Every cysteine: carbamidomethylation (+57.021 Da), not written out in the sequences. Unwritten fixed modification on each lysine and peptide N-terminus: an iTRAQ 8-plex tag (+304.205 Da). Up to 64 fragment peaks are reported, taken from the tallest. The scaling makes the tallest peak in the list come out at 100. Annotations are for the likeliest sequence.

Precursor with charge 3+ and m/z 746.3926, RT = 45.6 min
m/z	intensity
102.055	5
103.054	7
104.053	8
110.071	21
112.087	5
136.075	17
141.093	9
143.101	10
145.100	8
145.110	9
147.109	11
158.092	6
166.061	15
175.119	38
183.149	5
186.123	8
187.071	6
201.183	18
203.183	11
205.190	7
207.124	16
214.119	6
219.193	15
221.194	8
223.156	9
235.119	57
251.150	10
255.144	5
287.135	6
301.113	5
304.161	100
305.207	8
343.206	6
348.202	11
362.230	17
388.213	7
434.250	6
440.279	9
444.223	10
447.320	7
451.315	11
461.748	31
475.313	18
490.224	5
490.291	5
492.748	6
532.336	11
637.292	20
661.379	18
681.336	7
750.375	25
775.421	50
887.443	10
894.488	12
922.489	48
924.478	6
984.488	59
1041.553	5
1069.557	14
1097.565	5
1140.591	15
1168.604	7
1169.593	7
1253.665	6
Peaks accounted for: {"175.119": "y_1 +R", "304.161": "y_2 +E", "490.224": "y_4 +AD", "637.292": "y_5 +F", "750.375": "y_6 +L", "887.443": "y_7 +H", "444.223": "y_7^2+", "984.488": "y_8 +P", "492.748": "y_8^2+", "1097.565": "y_9 +L", "1168.604": "y_10 +A", "362.230": "b_1 +G", "475.313": "b_2 +L", "532.336": "b_3 +G", "661.379": "b_4 +E", "775.421": "b_5 +N", "922.489": "b_6 +F", "1069.557": "b_7 +F", "1140.591": "b_8 +A", "1253.665": "b_9 +L", "158.092": "y_1-17", "287.135": "y_2-17", "447.320": "a_2", "894.488": "a_6", "187.071": "GE internal", "207.124": "PH-28 internal", "223.156": "HL-28 internal", "235.119": "PH internal", "251.150": "HL internal", "301.113": "GEN internal", "348.202": "LPH internal", "681.336": "PHLFAD internal", "102.055": "imm E", "110.071": "imm H", "112.087": "imm R-17"}
Potential peptides:
- GLGENFFALPHLFADER (99%)
PTMs: only the fixed ones
Molecular formula: C97[13C]7H153N26[15N]O28
Theoretical neutral mass: 2236.1584 Da
Share of listed intensity explained: 71%
Bonds covered: 15 of 16
Protein's organism: Microcystis aeruginosa

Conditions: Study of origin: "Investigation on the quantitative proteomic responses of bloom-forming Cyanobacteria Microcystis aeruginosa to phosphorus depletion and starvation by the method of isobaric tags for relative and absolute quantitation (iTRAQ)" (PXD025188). Organism(s): Microcystis aeruginosa. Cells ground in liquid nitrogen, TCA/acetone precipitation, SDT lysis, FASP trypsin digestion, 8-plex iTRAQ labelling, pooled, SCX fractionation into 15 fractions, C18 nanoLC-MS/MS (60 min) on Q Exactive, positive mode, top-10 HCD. Recorded for this sample: strain: FACHB-905; material: cells; medium: BG-11 with varied phosphorus; time: 7 days; mixed conditions: phosphorus 5.4 mg/L (2 replicates), 0.054 mg/L (3 replicates), 0 mg/L (3 replicates); fraction: SCX fraction 10. The proteins were cleaved with trypsin. Fragmentation was carried out by HCD, with Q Exactive HF as the instrument.